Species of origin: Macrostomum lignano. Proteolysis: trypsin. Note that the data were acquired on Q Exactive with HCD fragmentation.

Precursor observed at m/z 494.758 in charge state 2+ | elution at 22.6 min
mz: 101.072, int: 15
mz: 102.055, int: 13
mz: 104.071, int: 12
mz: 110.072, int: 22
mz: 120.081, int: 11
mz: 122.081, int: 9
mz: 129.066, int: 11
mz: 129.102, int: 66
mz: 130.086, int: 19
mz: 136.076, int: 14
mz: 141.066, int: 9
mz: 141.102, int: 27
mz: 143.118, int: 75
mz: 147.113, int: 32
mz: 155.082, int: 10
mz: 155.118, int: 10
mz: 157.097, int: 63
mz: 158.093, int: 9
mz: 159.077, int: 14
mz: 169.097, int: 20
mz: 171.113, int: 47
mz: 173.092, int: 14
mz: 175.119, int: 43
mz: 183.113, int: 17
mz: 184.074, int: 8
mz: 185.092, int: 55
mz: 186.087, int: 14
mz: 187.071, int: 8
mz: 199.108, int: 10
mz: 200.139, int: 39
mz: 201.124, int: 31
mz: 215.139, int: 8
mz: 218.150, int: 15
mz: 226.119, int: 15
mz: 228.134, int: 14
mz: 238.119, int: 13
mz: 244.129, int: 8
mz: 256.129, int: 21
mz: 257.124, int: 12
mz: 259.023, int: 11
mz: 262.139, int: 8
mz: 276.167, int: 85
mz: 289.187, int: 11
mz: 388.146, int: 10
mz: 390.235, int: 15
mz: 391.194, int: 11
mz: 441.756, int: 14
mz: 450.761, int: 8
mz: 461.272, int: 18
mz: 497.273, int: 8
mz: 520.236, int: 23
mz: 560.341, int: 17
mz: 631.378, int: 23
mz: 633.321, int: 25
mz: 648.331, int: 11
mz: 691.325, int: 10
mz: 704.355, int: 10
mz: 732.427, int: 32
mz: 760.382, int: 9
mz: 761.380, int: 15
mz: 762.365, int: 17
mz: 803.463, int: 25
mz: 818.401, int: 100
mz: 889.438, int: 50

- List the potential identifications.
  #1 VAGGALEDTR (confident, 99%)

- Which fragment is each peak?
  102.055: imm E | 143.118: a2 | 158.093: y1-NH3 | 171.113: b2 | 175.119: y1 | 186.087: internal-AGG | 200.139: a3 | 228.134: b3 | 257.124: internal-AGGA | 276.167: y2 | 391.194: y3 | 520.236: y4 | 633.321: y5 | 704.355: y6 | 761.380: y7 | 818.401: y8 | 889.438: y9
Likely also present: SPATAVATAAK/2 at m/z 494.28, with 147.113: y1 | 185.092: b2 | 218.150: y2 | 256.129: b3 | 289.187: y3 | 390.235: y4 | 461.272: y5 | 560.341: y6 | 631.378: y7 | 732.427: y8 | 803.463: y9